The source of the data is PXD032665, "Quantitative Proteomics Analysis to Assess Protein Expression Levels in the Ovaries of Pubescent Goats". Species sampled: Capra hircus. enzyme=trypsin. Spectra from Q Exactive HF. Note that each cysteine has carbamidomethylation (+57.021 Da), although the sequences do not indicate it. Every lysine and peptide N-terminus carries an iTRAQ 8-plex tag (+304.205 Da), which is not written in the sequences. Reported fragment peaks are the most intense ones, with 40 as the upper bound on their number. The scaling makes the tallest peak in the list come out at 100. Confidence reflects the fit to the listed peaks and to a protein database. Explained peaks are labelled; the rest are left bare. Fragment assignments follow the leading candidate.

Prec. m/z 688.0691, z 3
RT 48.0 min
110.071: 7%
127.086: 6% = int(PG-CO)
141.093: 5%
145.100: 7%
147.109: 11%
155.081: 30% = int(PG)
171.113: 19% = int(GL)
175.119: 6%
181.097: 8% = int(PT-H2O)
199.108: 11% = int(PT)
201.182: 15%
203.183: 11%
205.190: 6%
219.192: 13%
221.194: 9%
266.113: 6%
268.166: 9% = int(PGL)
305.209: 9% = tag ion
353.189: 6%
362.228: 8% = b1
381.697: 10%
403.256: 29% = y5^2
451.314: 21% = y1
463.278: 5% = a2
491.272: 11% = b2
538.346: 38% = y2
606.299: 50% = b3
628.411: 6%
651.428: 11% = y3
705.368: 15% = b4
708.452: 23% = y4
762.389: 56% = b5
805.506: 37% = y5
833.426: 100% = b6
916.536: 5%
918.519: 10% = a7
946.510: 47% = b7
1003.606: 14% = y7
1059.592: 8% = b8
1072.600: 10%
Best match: GEDVGALLPTPGLSK - 0.99
Explained intensity: 81%; Backbone bonds with an ion: 13 of 14; Stretches of unproven order: P9-T10